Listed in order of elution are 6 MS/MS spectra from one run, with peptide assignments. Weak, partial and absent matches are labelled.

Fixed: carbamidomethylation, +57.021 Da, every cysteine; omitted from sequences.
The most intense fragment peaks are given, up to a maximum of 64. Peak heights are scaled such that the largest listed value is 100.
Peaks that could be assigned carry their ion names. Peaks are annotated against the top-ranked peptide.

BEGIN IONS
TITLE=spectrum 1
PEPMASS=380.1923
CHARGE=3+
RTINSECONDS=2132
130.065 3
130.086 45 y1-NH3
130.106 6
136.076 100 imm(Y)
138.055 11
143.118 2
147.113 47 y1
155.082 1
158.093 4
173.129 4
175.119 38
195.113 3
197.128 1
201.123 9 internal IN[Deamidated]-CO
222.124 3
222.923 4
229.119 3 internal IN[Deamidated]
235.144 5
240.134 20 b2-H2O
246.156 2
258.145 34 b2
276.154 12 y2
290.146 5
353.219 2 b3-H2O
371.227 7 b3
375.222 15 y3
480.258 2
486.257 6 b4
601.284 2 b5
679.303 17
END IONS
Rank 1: KQ[Deamidated]IN[Deamidated]DYVEK, 90%
Bond coverage: 7 of 8
Protein match: Alpha-1-antitrypsin (SERPINA1, P01009)
Measured neutral mass: 1137.555 Da

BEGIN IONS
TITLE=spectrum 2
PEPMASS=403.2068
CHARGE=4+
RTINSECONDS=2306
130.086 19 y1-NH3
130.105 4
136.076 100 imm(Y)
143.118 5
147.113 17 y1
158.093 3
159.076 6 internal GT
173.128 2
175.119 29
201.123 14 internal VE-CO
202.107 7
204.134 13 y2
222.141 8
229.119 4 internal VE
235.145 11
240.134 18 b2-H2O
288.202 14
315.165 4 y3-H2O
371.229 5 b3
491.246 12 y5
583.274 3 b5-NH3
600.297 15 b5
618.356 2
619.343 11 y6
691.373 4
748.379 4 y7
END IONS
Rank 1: KQ[Deamidated]INDYVEKGTQ[Deamidated]GK, 85%; KQIN[Deamidated]DYVEKGTQ[Deamidated]GK, 10%
The site of the modification is ambiguous.
Bond coverage: 7 of 13
Protein match: Alpha-1-antitrypsin (SERPINA1, P01009)
Measured neutral mass: 1608.798 Da

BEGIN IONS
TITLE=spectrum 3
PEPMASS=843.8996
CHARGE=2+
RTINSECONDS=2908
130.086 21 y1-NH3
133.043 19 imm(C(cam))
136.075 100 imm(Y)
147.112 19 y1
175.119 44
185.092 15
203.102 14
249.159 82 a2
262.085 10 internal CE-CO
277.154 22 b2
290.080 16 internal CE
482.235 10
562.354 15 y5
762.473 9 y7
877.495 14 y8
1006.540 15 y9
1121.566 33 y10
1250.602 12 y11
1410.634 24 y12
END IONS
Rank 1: YICEN[Deamidated]Q[Deamidated]DSISSKLK, 99%
Bond coverage: 8 of 13
Protein match: Albumin (ALB, P02768)
Measured neutral mass: 1685.785 Da

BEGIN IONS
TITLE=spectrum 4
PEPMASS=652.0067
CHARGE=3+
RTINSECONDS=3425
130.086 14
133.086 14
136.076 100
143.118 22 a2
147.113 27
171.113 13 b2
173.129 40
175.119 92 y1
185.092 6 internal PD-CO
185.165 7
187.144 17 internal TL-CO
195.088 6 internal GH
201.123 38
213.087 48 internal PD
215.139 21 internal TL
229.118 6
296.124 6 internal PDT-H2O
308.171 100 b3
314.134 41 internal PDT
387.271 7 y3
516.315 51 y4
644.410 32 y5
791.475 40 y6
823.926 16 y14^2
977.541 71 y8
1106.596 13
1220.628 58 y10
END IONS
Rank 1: LGHPDTLNQ[Deamidated]GEFKELVR, 85%; LGHPDTLN[Deamidated]QGEFKELVR, 10%
The site of the modification is ambiguous.
Bond coverage: 9 of 16
Protein match: Protein S100-A9 (S100A9, P06702)
Measured neutral mass: 1952.998 Da

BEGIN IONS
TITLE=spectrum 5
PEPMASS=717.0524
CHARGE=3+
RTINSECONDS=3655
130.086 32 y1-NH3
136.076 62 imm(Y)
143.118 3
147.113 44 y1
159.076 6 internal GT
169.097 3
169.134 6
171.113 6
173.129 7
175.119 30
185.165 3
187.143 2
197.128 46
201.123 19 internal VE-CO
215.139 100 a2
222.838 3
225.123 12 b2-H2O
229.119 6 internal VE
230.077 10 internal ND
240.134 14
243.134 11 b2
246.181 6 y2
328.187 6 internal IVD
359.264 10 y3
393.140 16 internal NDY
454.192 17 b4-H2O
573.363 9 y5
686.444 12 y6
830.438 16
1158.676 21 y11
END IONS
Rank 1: Q[Deamidated]INDYVEKGTQ[Deamidated]GKIVDLVK, 75%; QIN[Deamidated]DYVEKGTQ[Deamidated]GKIVDLVK, 5%; another sequence or form, 20%
The site of the modification is ambiguous.
Protein match: Alpha-1-antitrypsin (SERPINA1, P01009)
Measured neutral mass: 2148.135 Da

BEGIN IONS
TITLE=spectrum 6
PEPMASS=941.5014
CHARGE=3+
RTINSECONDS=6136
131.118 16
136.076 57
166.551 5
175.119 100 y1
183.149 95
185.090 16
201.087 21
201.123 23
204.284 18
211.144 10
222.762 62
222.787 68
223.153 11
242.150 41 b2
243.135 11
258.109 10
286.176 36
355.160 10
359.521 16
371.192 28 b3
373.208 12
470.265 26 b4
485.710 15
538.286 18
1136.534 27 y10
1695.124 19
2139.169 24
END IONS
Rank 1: IQEVAGSLIFRAISSIGLECQSVTSR as its M+1 isotope, 60%; another sequence or form, 40%
Measured neutral mass: 2821.482 Da (M+1 peak)

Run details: The sample comes from Homo sapiens. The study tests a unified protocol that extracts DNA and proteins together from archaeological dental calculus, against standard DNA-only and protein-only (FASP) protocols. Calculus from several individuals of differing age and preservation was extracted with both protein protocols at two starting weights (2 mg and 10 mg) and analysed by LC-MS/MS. Recorded for this sample: material: archaeological dental calculus. Peptides were generated by digestion with trypsin. Mass spectrometer: Q Exactive.